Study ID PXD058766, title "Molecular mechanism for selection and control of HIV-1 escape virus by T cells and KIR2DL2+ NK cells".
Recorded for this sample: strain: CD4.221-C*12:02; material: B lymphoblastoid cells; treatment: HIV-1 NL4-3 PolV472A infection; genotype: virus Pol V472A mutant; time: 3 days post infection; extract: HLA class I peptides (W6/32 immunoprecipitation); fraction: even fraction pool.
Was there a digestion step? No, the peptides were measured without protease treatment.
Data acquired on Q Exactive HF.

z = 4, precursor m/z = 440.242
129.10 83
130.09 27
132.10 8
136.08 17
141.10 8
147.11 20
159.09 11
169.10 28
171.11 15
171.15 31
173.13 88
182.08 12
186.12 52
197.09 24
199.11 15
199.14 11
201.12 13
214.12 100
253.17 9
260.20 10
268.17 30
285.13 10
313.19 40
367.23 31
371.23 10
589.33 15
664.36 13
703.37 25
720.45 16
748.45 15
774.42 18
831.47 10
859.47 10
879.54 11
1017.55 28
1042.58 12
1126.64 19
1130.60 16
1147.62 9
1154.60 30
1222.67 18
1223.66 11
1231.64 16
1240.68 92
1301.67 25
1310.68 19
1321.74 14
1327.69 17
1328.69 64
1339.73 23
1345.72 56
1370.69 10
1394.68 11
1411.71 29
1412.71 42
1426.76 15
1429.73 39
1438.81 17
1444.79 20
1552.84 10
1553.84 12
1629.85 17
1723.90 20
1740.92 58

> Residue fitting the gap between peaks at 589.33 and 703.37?
A residue mass of 114.04, that of asparagine (N), matches the observed gap of 114.04.

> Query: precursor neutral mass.
1756.939 Da. Working: subtract the proton mass 1.00728 from the m/z, then multiply by 4.

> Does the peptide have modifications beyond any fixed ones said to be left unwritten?
Modifications to report: none.

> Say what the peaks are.
129.10 is y1-H2O, 130.09 is y1-NH3, 147.11 is y1, 159.09 is immonium W, 199.11 is b2-NH3, 260.20 is y2, 371.23 is y3-NH3, 589.33 is y5, 703.37 is y6, 831.47 is y7, 1017.55 is y8, 1154.60 is y9, 1301.67 is y10, 1370.69 is b11, 1412.71 is y11-NH3, 1429.73 is y11, 1629.85 is y13

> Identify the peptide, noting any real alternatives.
KSIQFHWKNSNQIK - 99%

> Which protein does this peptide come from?
T-cell surface glycoprotein CD4 (CD4, P01730, Homo sapiens), residues 47 to 60.

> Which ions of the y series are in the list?
y1, y2, y5, y6, y7, y8, y9, y10, y11 and y13.

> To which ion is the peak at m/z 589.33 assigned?
m/z 589.33: y5, the last 5 residues (SNQIK), charge 1+.

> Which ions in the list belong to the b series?
b11.